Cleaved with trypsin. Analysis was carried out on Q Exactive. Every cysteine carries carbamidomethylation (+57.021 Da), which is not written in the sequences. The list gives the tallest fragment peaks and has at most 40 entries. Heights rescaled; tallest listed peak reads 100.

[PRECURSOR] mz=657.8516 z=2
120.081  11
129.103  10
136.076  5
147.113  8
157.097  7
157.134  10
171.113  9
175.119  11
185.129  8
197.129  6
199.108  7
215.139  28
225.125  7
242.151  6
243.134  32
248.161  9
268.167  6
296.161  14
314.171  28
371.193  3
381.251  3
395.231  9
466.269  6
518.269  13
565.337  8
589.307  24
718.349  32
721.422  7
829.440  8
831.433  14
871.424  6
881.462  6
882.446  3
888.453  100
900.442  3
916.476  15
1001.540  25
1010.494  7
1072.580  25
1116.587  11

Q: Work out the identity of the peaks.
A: 157.134 internal LA-CO, 171.113 internal IG, 175.119 y1, 185.129 internal LA, 215.139 a2, 225.125 b2-H2O, 242.151 internal AIG, 243.134 b2, 296.161 b3-H2O, 314.171 b3, 371.193 internal GLEA, 466.269 b5-H2O, 518.269 y4, 589.307 y5, 718.349 y6, 831.433 y7, 871.424 y8-NH3, 888.453 y8, 1001.540 y9, 1072.580 y10

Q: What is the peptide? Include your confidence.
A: ELAIGLEASQQR
Match probability: 0.99